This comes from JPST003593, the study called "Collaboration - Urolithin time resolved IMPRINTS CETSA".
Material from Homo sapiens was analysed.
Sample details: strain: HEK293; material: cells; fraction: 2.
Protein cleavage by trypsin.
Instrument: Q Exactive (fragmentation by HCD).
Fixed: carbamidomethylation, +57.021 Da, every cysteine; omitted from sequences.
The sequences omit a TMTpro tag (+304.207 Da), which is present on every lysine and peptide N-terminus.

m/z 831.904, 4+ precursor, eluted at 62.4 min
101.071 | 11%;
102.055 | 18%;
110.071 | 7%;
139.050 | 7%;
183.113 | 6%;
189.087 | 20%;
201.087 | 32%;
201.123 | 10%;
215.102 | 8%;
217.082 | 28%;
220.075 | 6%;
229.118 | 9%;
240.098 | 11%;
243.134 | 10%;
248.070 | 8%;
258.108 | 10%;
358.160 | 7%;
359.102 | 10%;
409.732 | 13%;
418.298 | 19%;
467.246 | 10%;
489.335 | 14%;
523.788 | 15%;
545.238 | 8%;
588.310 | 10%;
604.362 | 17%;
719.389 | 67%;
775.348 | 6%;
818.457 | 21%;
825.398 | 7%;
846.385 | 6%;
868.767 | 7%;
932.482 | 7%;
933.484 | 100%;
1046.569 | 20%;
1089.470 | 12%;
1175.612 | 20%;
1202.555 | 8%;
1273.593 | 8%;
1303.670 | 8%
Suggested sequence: LADDVDLEQVANETHGHVGADLAALCSEA
Match confidence: highly likely
Modifications: only the fixed ones
Elemental formula: C133[13C]7H223N37[15N]2O52S
Bonds covered: 10 of 28
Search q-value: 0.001
Protein match: Transitional endoplasmic reticulum ATPase (VCP, P55072)
Residues: 390-418
Precursor neutral mass: 3323.587 Da
Residues the ladder does not order: V10-L22, A23-A29
Explained peaks: {"b1 +L": 418.298, "b2 +A": 489.335, "b3 +D": 604.362, "b4 +D": 719.389, "b5 +V": 818.457, "b6 +D": 933.484, "b7 +L": 1046.569, "b8 +E": 1175.612, "b9 +Q": 1303.670, "b22+++": 868.767, "y2-H2O": 201.087, "SE-CO internal": 189.087, "DL-CO internal": 201.123, "DV internal": 215.102, "SE internal": 217.082, "CS-CO internal": 220.075, "DL internal": 229.118, "EQ-H2O internal": 240.098, "LE internal": 243.134, "CS internal": 248.070, "EQ internal": 258.108, "DLE internal": 358.160, "Q immonium": 101.071, "E immonium": 102.055, "H immonium": 110.071}